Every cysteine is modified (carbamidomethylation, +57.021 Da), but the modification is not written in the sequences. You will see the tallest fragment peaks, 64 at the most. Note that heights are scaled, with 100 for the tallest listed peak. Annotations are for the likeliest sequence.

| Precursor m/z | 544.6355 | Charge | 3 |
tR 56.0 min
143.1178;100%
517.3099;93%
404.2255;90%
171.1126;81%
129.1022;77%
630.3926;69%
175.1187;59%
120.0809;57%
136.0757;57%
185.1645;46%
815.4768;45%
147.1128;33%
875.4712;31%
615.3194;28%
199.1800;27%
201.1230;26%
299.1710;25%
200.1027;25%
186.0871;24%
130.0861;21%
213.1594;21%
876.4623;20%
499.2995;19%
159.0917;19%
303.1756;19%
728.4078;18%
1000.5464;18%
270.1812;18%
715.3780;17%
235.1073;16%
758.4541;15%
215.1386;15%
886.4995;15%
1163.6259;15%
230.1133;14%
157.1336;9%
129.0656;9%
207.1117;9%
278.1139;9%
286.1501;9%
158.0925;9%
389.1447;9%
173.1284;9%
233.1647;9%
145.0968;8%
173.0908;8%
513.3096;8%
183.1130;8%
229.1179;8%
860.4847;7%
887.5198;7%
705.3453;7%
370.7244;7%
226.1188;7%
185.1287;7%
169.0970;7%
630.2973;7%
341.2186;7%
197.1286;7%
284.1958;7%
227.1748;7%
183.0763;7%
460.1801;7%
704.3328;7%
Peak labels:
y_1 175.1187
y_2 303.1756
y_3 404.2255
y_4 517.3099
y_5 630.3926
y_6 758.4541
y_7 815.4768
y_9 1000.5464
y_10 1163.6259
b_2 171.1126
b_3 270.1812
b_4 341.2186
y_1-17 158.0925
y_2-17 286.1501
y_4-18 499.2995
y_6-18(2+) 370.7244
b_6-17 615.3194
a_2 143.1178
int(AG) 129.0656
int(NA) 186.0871
int(IT-18) 197.1286
int(LI-28) 199.1800
int(AQ) 200.1027
int(IT) 215.1386
int(LI) 227.1748
int(TQ) 230.1133
int(YN) 278.1139
int(VAQ) 299.1710
imm(Y) 136.0757
Hits:
1. AVVAQYNAGQLITQR, probability 0.99
Calculated monoisotopic mass: 1630.8791 Da
Backbone bonds with an ion: 12 of 14
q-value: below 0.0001
Source protein: Prohibitin (PANT1444_LOCUS11121, A0A7S0EQP5)
Residues whose order the peaks leave open: A1-V2, N7-A8

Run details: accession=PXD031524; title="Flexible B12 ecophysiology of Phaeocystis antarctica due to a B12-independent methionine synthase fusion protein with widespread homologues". The sample under study is from Phaeocystis antarctica. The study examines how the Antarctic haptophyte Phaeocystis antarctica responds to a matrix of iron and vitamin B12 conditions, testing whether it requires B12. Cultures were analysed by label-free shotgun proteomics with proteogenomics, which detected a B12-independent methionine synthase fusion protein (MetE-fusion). The peptides result from digestion with trypsin. The instrument was Q Exactive.